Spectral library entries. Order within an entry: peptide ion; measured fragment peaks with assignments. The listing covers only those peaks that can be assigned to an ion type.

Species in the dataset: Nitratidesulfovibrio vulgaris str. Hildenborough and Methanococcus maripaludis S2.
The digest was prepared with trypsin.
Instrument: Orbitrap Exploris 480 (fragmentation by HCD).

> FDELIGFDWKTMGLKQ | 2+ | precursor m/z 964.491
101.071  77 [imm. Q]
120.081  376 [imm. F]
143.119  92 [int(IG-CO)]
159.093  160 [imm. W]
171.114  116 [int(IG)]
215.140  125 [int(EL-CO)]
235.110  106 [a2]
243.136  114 [int(EL)]
245.077  109 [int(DE)]
263.104  422 [b2]
275.172  227 [y2]
358.162  192 [int(DEL)]
392.147  999 [b3]
477.236  201 [a4]
505.231  710 [b4]
576.317  93 [y5]
655.834  82 [y11(2+)]
677.368  179 [y6]
712.374  126 [y12(2+)]
805.455  115 [y7]
833.438  86 [y14(2+)]
955.489  220 [precursor-H2O(2+)]
991.546  234 [y8]
1106.566  208 [y9]
1253.639  207 [y10]
1310.662  939 [y11]
1423.750  304 [y12]
Match probability: 0.99

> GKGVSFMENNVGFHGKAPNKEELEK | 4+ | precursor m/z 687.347
104.053  175 [imm. M]
120.081  144 [imm. F]
129.103  999 [y1-H2O]
130.087  104 [y1-NH3]
147.113  220 [y1]
186.124  359 [b2]
314.220  130 [a4]
342.216  137 [b4]
371.233  91 [y3-H2O]
460.579  86 [y12(3+)]
528.612  88 [y14(3+)]
576.319  102 [b6]
621.837  114 [y11(2+)]
683.097  147 [precursor-NH3(4+)]
683.344  175 [precursor-NH3(4+) iso1]
683.591  192 [precursor-NH3(4+) iso2]
690.370  199 [y12(2+)]
792.415  711 [y14(2+)]
802.398  110 [y21(3+)]
802.734  199 [y21(3+) iso1]
841.951  142 [y15(2+)]
898.971  155 [y16(2+)]
947.463  121 [y17-NH3(2+)]
955.995  200 [y17(2+)]
986.524  139 [y8]
1012.006  104 [y18-NH3(2+)]
1020.514  235 [y18(2+)]
1057.547  92 [y9]
1064.492  119 [b10]
1086.044  201 [y19(2+)]
Match probability: 0.99

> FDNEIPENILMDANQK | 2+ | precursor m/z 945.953
120.081  138 [imm. F]
129.102  71 [y1-H2O]
147.113  22 [y1]
216.098  27 [int(NE-CO)]
226.083  45 [int(NE-H2O)]
230.079  24 [int(DN)]
235.107  22 [a2]
244.093  183 [int(NE)]
263.103  67 [b2]
339.166  36 [int(NEI-H2O)]
341.148  45 [int(PEN)]
357.178  97 [int(NEI)]
359.121  113 [int(DNE)]
377.146  149 [b3]
389.214  32 [y3]
454.232  65 [int(NEIP)]
460.250  82 [y4]
472.207  44 [int(DNEI)]
478.194  135 [a4]
488.178  38 [b4-H2O]
489.162  88 [b4-NH3]
506.189  519 [b4]
567.316  52 [int(PENIL)]
575.276  117 [y5]
591.279  100 [a5]
601.260  25 [b5-H2O]
602.245  44 [b5-NH3]
619.274  92 [b5]
636.814  44 [y11(2+)]
698.357  23 [int(PENILM)]
706.320  122 [y6]
819.404  126 [y7]
1046.533  58 [y9]
1175.577  32 [y10]
1254.614  32 [y11-H2O]
1255.603  90 [y11-NH3]
1272.628  999 [y11]
1385.715  48 [y12]
Match probability: 0.99

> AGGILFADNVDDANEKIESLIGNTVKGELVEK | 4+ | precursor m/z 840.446
120.081  240 [imm. F]
129.102  171 [y1-H2O]
147.113  145 [y1]
186.088  193 [b3]
219.114  69 [int(FA)]
228.135  93 [int(GGI)]
230.078  69 [int(DN)]
233.166  207 [int(LF-CO)]
258.146  85 [y2-H2O]
261.160  167 [int(LF)]
271.177  999 [a4]
276.157  128 [y2]
299.172  756 [b4]
301.115  98 [int(ADN)]
341.220  113 [int(GGIL)]
384.262  363 [a5]
412.257  294 [b5]
488.307  74 [y4]
531.330  158 [a6]
559.326  122 [b6]
587.329  148 [y11(2+)]
643.872  93 [y12(2+)]
674.375  164 [y6]
743.933  74 [y14(2+)]
801.090  127 [y22(3+)]
802.469  172 [y7]
808.450  73 [y15(2+)]
834.117  87 [y23(3+)]
864.991  80 [y16(2+)]
872.131  203 [y24(3+)]
901.540  97 [y8]
910.472  406 [y25(3+)]
934.150  838 [y26(3+)]
983.175  661 [y27(3+)]
1020.869  320 [y28(3+)]
1050.593  100 [y19(2+)]
1086.110  114 [y20(2+)]
1116.634  83 [y10]
1143.624  155 [y21(2+)]
1173.647  378 [y11]
1192.124  75 [y22-H2O(2+)]
1192.619  132 [y22-NH3(2+)]
1201.132  530 [y22(2+)]
1250.661  119 [y23(2+)]
1286.740  119 [y12]
1365.202  98 [y25(2+)]
1400.730  107 [y26(2+)]
Match probability: 0.99

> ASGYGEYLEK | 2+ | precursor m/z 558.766
129.102  486 [y1-H2O]
130.086  79 [y1-NH3]
131.082  335 [a2]
136.076  477 [imm. Y]
141.066  83 [b2-H2O]
145.061  42 [int(SG)]
147.113  181 [y1]
159.077  273 [b2]
187.072  45 [int(GE)]
193.098  239 [int(GY-CO)]
198.088  184 [b3-H2O]
216.098  39 [b3]
221.092  54 [int(GY)]
258.145  92 [y2-H2O]
276.156  130 [y2]
350.135  129 [int(YGE)]
389.241  123 [y3]
451.220  109 [y7(2+)]
463.218  46 [int(GEYL)]
552.305  202 [y4]
681.351  93 [y5]
738.368  999 [y6]
901.432  267 [y7]
958.453  624 [y8]
1027.475  54 [y9-H2O]
1045.486  180 [y9]
Match probability: 0.99